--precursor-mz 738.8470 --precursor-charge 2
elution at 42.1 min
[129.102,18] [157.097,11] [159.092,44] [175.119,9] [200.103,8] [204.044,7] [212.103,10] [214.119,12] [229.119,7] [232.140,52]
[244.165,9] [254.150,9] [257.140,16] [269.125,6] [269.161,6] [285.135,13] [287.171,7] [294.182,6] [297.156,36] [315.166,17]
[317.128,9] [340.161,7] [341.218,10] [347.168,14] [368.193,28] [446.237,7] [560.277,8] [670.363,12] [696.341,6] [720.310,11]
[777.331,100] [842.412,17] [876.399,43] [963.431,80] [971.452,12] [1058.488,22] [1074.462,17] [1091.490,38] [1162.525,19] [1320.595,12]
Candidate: (+43.01)-LGTAQSVGC(+57.02)NVDGR
P(correct): 0.99
Chemical formula: C57H97N21O23S
Calculated mass: 1475.6787 Da
Bonds covered: 13 of 13
Order not shown by the fragments: none
What each peak is:
777.331 y7
963.431 y9
232.140 y2
876.399 y8
1091.490 y10
297.156 b3-H2O
368.193 b4-H2O
1162.525 y11
129.102 a1
315.166 b3
1074.462 y10-NH3
347.168 y3
1320.595 y13
214.119 b2
720.310 y6
157.097 b1
175.119 y1
317.128 int VGC(+57.02)
200.103 int AQ
560.277 y5
287.171 a3
446.237 y4

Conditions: organism=Homo sapiens. Experimental condition: clinical group: histologically normal; time: adult; material: monocytes; extract: basic reversed-phase peptide fractionation; method: basic reversed-phase fractionation, LTQ Orbitrap Elite; fraction: 22. Peptides were fragmented with HCD.